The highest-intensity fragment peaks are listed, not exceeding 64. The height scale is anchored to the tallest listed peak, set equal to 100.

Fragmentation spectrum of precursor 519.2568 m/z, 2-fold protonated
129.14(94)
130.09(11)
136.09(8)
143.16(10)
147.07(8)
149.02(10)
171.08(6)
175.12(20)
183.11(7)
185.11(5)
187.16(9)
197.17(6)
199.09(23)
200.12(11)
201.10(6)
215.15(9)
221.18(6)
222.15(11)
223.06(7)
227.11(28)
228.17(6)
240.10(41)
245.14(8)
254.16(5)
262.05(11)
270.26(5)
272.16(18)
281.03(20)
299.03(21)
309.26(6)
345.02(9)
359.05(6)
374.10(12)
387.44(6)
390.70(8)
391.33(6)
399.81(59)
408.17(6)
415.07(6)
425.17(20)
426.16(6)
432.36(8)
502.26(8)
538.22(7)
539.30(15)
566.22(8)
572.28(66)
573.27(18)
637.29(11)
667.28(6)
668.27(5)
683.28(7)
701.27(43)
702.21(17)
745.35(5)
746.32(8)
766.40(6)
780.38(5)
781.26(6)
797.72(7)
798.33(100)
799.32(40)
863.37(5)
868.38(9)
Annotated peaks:
imm Y	136.09
y1	175.12
b2-H2O	222.15
b2	240.10
y2-NH3	245.14
y2	262.05
a3	309.26
y6-H2O++	390.70
y6++	399.81
y3-NH3	408.17
y3	425.17
y3 iso1	426.16
y4	572.28
y4 iso1	573.27
y5-H2O	683.28
y5	701.27
y5 iso1	702.21
y6-H2O	780.38
y6-NH3	781.26
y6	798.33
y6 iso1	799.32
b7	863.37
Peptide matches:
- [Gln->pyro-Glu]-QKPEFYSR, probability 99%
Elemental formula: C48H68N12O14
Precursor mass error: +1.2 ppm
Cleavages seen: 6 of 7
Protein: Pleckstrin homology-like domain family B member 2 (Phldb2, Q8K1N2)
Protein positions: 966-973
Species: Mus musculus
Measured neutral mass: 1036.499 Da
Residues whose order the peaks leave open: Q1-K2

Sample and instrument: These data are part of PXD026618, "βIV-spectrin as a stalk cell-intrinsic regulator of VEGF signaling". Origin (species): Mus musculus. Conditions of this sample: material: endothelial cells. Data were collected on Orbitrap Fusion Lumos. Fragment tolerance: 0.5 m/z.